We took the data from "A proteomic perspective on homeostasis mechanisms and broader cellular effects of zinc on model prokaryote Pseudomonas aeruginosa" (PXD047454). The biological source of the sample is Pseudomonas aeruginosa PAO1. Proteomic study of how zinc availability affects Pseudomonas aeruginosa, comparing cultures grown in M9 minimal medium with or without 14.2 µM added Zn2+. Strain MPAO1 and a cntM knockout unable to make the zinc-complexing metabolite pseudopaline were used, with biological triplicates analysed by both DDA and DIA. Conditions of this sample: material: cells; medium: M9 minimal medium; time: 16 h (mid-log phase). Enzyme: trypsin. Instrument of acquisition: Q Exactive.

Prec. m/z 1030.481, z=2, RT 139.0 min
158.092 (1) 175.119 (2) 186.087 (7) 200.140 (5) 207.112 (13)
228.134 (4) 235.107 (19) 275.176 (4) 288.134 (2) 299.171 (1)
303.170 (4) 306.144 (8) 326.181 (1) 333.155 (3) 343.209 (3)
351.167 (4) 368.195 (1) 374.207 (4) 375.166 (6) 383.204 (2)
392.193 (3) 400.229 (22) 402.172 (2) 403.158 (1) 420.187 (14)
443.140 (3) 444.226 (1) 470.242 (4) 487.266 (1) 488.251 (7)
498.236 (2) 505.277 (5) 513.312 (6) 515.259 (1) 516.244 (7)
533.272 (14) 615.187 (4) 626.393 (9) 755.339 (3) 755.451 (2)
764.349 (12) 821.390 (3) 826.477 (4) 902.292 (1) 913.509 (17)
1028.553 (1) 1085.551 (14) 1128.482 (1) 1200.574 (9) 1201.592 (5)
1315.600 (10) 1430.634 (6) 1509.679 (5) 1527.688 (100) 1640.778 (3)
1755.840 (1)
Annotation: 175.119 is y1 | 343.209 is y3 | 400.229 is y4 | 513.312 is y5 | 626.393 is y6 | 826.477 is y8 | 913.509 is y9 | 1085.551 is y11 | 1200.574 is y12 | 1315.600 is y13 | 1430.634 is y14 | 1527.688 is y15 | 764.349 is y15^2 | 1640.778 is y16 | 235.107 is b2 | 306.144 is b3 | 420.187 is b4 | 533.272 is b5 | 158.092 is y1-NH3 | 326.181 is y3-NH3 | 383.204 is y4-NH3 | 1509.679 is y15-H2O | 755.339 is y15-H2O^2 | 288.134 is b3-H2O | 402.172 is b4-H2O | 403.158 is b4-NH3 | 515.259 is b5-H2O | 516.244 is b5-NH3 | 207.112 is a2 | 392.193 is a4 | 505.277 is a5 | 186.087 is internal-AN | 200.140 is internal-NL-CO | 228.134 is internal-NL | 299.171 is internal-ANL | 333.155 is internal-FAN | 443.140 is internal-PDDD | 615.187 is internal-PDDDGD
Peptide call: SFANLPDDDGDSAELLGPAR
Confidence: 99%
Alternative assignments: none
Chemical formula: C87H134N24O34
Bond coverage: 15 of 19
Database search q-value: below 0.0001
Protein match: Cell division protein ZipA (zipA, Q9I3I5)
Protein positions: 42-61
Measured neutral mass: 2058.947 Da
Residues whose order the peaks leave open: S1-F2, G10-D11, A13-E14, P18-A19